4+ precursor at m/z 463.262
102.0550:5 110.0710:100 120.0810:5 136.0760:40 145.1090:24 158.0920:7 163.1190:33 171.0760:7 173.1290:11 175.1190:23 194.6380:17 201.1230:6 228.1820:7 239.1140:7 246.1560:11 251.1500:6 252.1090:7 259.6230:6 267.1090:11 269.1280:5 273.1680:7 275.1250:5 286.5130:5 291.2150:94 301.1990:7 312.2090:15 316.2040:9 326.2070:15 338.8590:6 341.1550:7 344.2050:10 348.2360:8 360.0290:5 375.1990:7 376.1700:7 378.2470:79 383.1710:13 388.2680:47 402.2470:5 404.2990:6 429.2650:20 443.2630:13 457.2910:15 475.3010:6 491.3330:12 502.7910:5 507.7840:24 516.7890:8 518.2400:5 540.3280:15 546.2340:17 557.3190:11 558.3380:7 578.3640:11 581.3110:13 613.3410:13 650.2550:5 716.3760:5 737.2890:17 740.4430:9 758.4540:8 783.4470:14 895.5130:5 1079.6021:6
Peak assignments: 291.2150 = y1 +K(itraq4), 388.2680 = y2 +P, 194.6380 = y2^2+, 475.3010 = y3 +S, 273.1680 = b1 +(itraq4)-Q, 344.2050 = b2 +A, 457.2910 = b3 +L, 558.3380 = b4 +T, 758.4540 = b6 +VT, 895.5130 = b7 +H, 516.7890 = b8^2+ +H, 581.3110 = b9^2+ +E, 540.3280 = b4-H2O, 740.4430 = b6-H2O, 507.7840 = b8-H2O^2+, 173.1290 = internal TV-CO, 201.1230 = internal TV, 239.1140 = internal TH, 267.1090 = internal HE, 275.1250 = internal HH, 376.1700 = internal THH, 102.0550 = immonium E, 110.0710 = immonium H, 145.1090 = intact tag
Best match: (itraq4)-QALTVTHHELTSPK(itraq4)
Confidence: 99%
PTMs: an iTRAQ 4-plex tag on the N-terminus and an iTRAQ 4-plex tag on K14; Calculated monoisotopic mass: 1849.0301 Da; Bond coverage: 11 of 13; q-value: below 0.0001; Source protein: Phospholipid-transporting ATPase IK (Atp8b3, Q6UQ17); Residues: 194-207; Neutral mass: 1849.019 Da; Residues whose order the peaks leave open: V5-T6, L10-T11

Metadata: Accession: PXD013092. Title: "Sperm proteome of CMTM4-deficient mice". Species of origin: Mus musculus. Experimental condition: material: sperm; itraq mix: Cmtm4 knockout and wild type. The digest was prepared with trypsin. Mass spectrometer: Q Exactive.